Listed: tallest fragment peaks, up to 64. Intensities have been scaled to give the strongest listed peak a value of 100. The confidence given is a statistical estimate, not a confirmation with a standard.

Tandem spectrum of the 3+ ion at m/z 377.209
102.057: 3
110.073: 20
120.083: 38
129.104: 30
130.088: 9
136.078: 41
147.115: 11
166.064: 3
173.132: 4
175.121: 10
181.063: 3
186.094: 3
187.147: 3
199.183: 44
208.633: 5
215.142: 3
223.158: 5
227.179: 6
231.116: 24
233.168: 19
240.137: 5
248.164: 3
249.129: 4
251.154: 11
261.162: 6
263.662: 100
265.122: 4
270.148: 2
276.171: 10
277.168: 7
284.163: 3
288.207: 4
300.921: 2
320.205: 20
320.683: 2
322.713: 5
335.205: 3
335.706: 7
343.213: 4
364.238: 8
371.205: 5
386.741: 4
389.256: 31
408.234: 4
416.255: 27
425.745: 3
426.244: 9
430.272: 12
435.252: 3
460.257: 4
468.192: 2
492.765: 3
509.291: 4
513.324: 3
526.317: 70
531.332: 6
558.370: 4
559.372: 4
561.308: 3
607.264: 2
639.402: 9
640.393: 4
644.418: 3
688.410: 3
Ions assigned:
  175.121 y1
  208.633 y3(2+)
  288.207 y2
  371.205 precursor-H2O(3+)
  426.244 y7-H2O(2+)
  435.252 y7(2+)
  513.324 y4
Proposed sequence: LM(+15.99)LDQPQIR
Certainty: tentative
Not ruled out: n/a

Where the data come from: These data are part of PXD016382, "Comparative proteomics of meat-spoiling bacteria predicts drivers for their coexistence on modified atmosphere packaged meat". The sample: material: bacterial cells; medium: meat simulation medium; time: exponential growth phase. Proteins were digested with trypsin. Fragmentation: HCD; instrument: Q Exactive HF-X.